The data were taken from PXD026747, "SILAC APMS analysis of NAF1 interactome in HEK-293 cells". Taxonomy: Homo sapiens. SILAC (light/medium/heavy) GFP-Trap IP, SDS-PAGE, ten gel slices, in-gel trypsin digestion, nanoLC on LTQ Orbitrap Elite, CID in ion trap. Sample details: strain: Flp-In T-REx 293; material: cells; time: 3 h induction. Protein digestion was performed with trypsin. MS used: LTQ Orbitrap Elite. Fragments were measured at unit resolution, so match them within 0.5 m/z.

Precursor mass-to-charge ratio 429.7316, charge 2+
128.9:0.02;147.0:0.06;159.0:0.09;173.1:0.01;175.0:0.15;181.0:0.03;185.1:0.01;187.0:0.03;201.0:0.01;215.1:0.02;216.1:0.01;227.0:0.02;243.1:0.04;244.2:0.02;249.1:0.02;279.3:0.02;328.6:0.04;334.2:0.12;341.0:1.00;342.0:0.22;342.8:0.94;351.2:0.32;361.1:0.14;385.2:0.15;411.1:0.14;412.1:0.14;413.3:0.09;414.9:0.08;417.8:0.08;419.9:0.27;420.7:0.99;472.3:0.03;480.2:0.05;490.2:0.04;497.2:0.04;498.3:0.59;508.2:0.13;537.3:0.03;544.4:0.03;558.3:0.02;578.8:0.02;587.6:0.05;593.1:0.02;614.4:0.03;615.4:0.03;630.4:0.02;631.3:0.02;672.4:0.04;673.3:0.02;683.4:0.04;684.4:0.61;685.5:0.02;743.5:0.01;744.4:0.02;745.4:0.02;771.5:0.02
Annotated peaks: 181.0 [y1] | 351.2 [y3] | 498.3 [y4] | 684.4 [y5] | 342.8 [y5^2+] | 175.0 [b2] | 361.1 [b3] | 508.2 [b4] | 334.2 [y3-NH3] | 490.2 [b4-H2O] | 147.0 [a2] | 537.3 [a5] | 420.7 [parent-H2O^2+] | 159.0 [immonium W] | 685.5 [y5 iso1]
Interpretation: SSWFGLR(+6)
Posterior probability: 0.99
Elemental formula: C34[13C]6H57N11O10; Monoisotopic mass: 857.4491 Da; Share of listed intensity explained: 59%; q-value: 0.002; Protein: Rab11 family-interacting protein 5 (RAB11FIP5, Q9BXF6); Residues: 507-513; Organism: Homo sapiens; Precursor neutral mass: 857.449 Da; Stretches of unproven order: G5-L6